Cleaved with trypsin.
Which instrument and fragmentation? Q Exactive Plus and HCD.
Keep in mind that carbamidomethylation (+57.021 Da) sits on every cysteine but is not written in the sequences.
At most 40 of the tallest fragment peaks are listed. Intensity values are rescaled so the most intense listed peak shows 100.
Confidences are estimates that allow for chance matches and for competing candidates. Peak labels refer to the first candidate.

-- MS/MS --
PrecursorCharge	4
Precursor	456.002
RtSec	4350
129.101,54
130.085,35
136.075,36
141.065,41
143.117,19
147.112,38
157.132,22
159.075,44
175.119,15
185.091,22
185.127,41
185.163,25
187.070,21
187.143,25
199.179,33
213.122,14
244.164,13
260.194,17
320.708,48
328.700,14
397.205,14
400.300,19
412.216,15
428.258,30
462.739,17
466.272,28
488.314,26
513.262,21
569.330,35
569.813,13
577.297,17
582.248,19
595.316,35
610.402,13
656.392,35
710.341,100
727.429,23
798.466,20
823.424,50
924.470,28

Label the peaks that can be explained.
710.341 (y5) | 129.101 (y1-H2O) | 823.424 (y6) | 159.075 (a2) | 147.112 (y1) | 136.075 (immonium Y) | 130.085 (y1-NH3) | 595.316 (y4) | 466.272 (y3) | 924.470 (y7) | 187.070 (b2) | 513.262 (y8 2+) | 577.297 (y10 2+) | 462.739 (y7 2+) | 412.216 (y6 2+)

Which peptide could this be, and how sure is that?
GELRLVGATTLDEYRK - 0.99

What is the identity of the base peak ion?
The peak at m/z 710.341 is assigned to y5, which represents the last 5 residues (DEYRK), charge 1+.

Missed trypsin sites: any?
2 found, after R4 and R15.

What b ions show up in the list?
b2.

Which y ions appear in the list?
y1, y3, y4, y5, y6, y7, y8 and y10.